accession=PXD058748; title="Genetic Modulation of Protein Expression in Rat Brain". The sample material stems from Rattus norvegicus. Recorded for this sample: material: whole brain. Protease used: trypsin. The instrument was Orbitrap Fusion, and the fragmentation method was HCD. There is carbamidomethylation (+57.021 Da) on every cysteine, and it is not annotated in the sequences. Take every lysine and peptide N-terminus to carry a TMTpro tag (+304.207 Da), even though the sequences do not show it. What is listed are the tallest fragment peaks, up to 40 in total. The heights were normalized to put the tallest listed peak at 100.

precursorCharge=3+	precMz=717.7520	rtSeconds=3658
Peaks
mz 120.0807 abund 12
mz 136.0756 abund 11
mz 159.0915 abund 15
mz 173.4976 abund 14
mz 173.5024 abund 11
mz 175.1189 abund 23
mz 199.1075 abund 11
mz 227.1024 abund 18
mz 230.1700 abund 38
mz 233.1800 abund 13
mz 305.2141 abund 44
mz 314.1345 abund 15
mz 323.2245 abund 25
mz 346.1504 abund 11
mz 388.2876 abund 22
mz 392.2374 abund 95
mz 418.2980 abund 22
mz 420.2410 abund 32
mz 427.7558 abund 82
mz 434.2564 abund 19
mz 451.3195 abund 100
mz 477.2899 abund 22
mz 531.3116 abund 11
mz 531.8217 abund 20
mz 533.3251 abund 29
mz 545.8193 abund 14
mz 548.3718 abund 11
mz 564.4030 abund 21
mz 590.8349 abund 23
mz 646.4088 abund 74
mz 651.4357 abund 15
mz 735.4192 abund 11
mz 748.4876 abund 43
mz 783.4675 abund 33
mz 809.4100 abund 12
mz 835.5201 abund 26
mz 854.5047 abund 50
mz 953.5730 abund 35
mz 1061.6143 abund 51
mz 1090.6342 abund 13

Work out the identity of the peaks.
y1 = 451.3195, y2 = 564.4030, y3 = 651.4357, y4 = 748.4876, y5 = 835.5201, y7 = 1061.6143, y7 2+ = 531.3116, b1 = 420.2410, b2 = 533.3251, b3 = 646.4088, b4 = 783.4675, b4 2+ = 392.2374, b5 = 854.5047, b5 2+ = 427.7558, b6 = 953.5730, b6 2+ = 477.2899, b7 = 1090.6342, b7 2+ = 545.8193, y8-H2O 2+ = 590.8349, internal PE-CO = 199.1075, internal PE = 227.1024, internal PES = 314.1345, intact tag = 305.2141

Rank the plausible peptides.
1. DLLHAVHPESPSLK (confidence 99%)

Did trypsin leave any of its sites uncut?
None were missed.

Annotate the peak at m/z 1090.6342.
That peak, m/z 1090.6342, is b7: the first 7 residues (DLLHAVH), charge 1+.

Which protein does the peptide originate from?
Phosphatidylinositol-3,5-bisphosphate 3-phosphatase MTMR6 (Mtmr6, A0A0G2JXT6), residues 586 to 599.